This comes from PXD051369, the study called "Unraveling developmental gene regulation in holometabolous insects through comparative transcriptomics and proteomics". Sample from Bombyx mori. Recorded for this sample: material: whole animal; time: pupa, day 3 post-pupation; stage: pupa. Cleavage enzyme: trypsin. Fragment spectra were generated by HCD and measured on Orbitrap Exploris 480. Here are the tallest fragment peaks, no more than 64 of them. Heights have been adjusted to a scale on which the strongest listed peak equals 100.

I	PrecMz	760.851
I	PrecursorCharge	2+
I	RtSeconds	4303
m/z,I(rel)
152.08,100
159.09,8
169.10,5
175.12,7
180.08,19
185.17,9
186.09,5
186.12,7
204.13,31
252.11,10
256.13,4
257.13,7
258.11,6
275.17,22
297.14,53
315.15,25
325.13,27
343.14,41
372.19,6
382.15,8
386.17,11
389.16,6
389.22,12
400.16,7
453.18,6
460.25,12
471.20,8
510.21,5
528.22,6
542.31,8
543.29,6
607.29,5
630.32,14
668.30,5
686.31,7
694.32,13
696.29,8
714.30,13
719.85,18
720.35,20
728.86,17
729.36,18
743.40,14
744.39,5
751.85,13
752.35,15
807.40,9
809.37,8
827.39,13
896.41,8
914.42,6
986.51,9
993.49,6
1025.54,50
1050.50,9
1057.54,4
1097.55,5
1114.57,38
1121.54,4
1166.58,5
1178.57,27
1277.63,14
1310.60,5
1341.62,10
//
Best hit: (ac)-HYGAGWLSM(ox)ANAGK
ID confidence: 0.85
Molecular formula: C67H97N19O20S
Theoretical neutral mass: 1519.6878 Da
Cleavages seen: 11 of 13
Residues the ladder does not order: A10-N11, G13-K14
Ion assignments: 152.08 a1; 159.09 immonium W; 180.08 b1; 186.09 int(AN); 186.12 y2-H2O; 204.13 y2; 257.13 int(ANA); 275.17 y3; 315.15 a2; 325.13 b2-H2O; 343.14 b2; 372.19 y4-NH3; 382.15 b3-H2O; 400.16 b3; 453.18 b4-H2O; 460.25 y5; 471.20 b4; 510.21 b5-H2O; 528.22 b5; 543.29 y6-CH4SO; 607.29 y6; 630.32 y7-CH4SO; 686.31 a6; 694.32 y7; 696.29 b6-H2O; 714.30 b6; 728.86 precursor-CH4SO++; 729.36 precursor-CH4SO++ M+1; 743.40 y8-CH4SO; 751.85 precursor-H2O++; 752.35 precursor-NH3++; 807.40 y8; 809.37 b7-H2O; 827.39 b7; 896.41 b8-H2O; 914.42 b8; 986.51 y10-CH4SO; 993.49 y9; 1050.50 y10; 1057.54 y11-CH4SO; 1114.57 y12-CH4SO; 1121.54 y11; 1178.57 y12; 1277.63 y13-CH4SO; 1341.62 y13